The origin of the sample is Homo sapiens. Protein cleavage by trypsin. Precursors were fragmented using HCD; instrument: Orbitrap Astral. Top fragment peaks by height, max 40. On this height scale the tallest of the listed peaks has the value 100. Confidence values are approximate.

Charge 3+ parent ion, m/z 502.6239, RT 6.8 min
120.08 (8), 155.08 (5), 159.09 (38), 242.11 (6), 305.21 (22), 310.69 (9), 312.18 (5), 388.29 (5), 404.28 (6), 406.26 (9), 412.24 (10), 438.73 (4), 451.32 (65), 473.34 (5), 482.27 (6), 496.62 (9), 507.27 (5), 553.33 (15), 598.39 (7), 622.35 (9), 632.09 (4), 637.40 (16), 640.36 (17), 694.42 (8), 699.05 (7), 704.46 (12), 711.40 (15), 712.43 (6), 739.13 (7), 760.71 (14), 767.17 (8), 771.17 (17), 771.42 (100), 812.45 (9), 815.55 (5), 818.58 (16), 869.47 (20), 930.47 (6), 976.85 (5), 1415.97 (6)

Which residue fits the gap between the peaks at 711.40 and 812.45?
Peak-to-peak difference 101.05; matches threonine (T), residue mass 101.05.

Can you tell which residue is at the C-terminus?
Residue: lysine (K).

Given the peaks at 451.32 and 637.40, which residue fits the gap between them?
The spacing comes out at 186.08. That corresponds to tryptophan (W), residue mass 186.08.

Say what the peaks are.
y1 451.32, y2 637.40, y3 694.42, b1 406.26, b2 553.33, b3 640.36, b4 711.40, b5 812.45, b6 869.47, y2-17^2 310.69, b3-18 622.35, precursor-18^3 496.62, imm. F 120.08, imm. W 159.09, tag ion 305.21

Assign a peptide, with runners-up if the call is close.
[+304.2071]-TFSATGWK[+304.2071] 0.99

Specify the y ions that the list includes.
y1, y2 and y3.

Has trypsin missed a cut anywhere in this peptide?
Count: 0.

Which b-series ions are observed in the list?
b1, b2, b3, b4, b5 and b6.